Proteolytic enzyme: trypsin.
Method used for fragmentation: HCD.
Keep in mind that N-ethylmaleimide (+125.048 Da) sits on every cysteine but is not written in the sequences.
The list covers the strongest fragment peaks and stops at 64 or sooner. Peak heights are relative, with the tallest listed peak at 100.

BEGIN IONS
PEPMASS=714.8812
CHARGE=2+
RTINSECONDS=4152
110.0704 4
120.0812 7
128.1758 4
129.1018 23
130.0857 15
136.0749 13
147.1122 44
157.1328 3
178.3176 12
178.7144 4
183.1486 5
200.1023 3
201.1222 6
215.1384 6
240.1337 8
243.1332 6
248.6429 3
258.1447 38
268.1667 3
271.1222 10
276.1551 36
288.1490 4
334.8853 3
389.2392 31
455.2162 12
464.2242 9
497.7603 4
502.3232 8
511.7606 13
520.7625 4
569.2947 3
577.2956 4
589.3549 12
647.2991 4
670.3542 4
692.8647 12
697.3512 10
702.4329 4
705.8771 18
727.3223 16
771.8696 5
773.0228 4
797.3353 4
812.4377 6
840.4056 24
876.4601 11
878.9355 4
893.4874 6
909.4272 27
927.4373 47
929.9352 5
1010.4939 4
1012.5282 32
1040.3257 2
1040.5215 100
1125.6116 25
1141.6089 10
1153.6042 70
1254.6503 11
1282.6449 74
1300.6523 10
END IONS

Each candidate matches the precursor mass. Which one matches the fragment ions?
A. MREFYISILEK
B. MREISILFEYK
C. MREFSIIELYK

Selected: A, MREFYISILEK.

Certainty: 0.99
Annotated peaks:
- 147.1122: y(1) +K
- 276.1551: y(2) +E
- 389.2392: y(3) +L
- 502.3232: y(4) +I
- 589.3549: y(5) +S
- 702.4329: y(6) +I
- 1141.6089: y(9) +EFY
- 288.1490: b(2) +MR
- 727.3223: b(5) +EFY
- 840.4056: b(6) +I
- 927.4373: b(7) +S
- 464.2242: b(7)^2
- 1040.5215: b(8) +I
- 520.7625: b(8)^2
- 1153.6042: b(9) +L
- 1282.6449: b(10) +E
- 129.1018: y(1)-H2O
- 130.0857: y(1)-NH3
- 258.1447: y(2)-H2O
- 271.1222: b(2)-NH3
- 909.4272: b(7)-H2O
- 455.2162: b(7)-H2O^2
- 511.7606: b(8)-H2O^2
- 1012.5282: a(8)
- 1125.6116: a(9)
- 1254.6503: a(10)
- 705.8771: precursor-H2O^2
- 201.1222: internal IS
- 215.1384: internal LE-CO
- 243.1332: internal LE
- 120.0812: immonium F
- 136.0749: immonium Y